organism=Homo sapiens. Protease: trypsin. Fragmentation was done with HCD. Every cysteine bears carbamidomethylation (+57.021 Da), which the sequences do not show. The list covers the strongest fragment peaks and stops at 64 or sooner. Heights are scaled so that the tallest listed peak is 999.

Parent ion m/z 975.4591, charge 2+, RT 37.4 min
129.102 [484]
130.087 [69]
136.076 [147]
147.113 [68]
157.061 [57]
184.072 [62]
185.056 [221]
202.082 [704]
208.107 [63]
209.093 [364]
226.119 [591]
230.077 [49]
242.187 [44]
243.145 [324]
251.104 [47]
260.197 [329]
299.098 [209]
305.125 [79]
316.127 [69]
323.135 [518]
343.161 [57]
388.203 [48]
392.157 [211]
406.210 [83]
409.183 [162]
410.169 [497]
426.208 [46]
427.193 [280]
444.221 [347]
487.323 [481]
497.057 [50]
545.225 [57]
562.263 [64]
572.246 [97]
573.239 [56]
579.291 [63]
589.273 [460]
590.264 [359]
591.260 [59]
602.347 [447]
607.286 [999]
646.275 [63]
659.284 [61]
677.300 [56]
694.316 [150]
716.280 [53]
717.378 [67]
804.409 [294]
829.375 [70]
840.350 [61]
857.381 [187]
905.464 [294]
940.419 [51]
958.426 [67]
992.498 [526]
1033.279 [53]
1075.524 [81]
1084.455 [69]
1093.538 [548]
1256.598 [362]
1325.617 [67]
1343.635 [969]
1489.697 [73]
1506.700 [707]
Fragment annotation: 147.11 is y1+ +K | 260.20 is y2+ +L | 487.32 is y4+ +NL | 602.35 is y5+ +D | 717.38 is y6+ +D | 804.41 is y7+ +S | 905.46 is y8+ +T | 992.50 is y9+ +S | 1093.54 is y10+ +T | 1256.60 is y11+ +Y | 1343.64 is y12+ +S | 1506.70 is y13+ +Y | 202.08 is b2+ +SN | 316.13 is b3+ +N | 444.22 is b4+ +K | 607.29 is b5+ +Y | 694.32 is b6+ +S | 857.38 is b7+ +Y | 958.43 is b8+ +T | 129.10 is y1-H2O+ | 130.09 is y1-NH3+ | 242.19 is y2-H2O+ | 1075.52 is y10-H2O+ | 1325.62 is y12-H2O+ | 184.07 is b2-H2O+ | 185.06 is b2-NH3+ | 299.10 is b3-NH3+ | 426.21 is b4-H2O+ | 427.19 is b4-NH3+ | 589.27 is b5-H2O+ | 590.26 is b5-NH3+ | 840.35 is b7-NH3+ | 940.42 is b8-H2O+ | 579.29 is a5+ | 230.08 is DN internal | 243.15 is NK internal | 251.10 is YS internal | 343.16 is DNL internal | 406.21 is NKY internal | 136.08 is Imm-Y
Putative peptide: SNNKYSYTSTSDDNLLK
Certainty: very strong, 99%
Modified residues: none
Bonds covered: 14 of 16
Species: Homo sapiens
Neutral mass: 1948.904 Da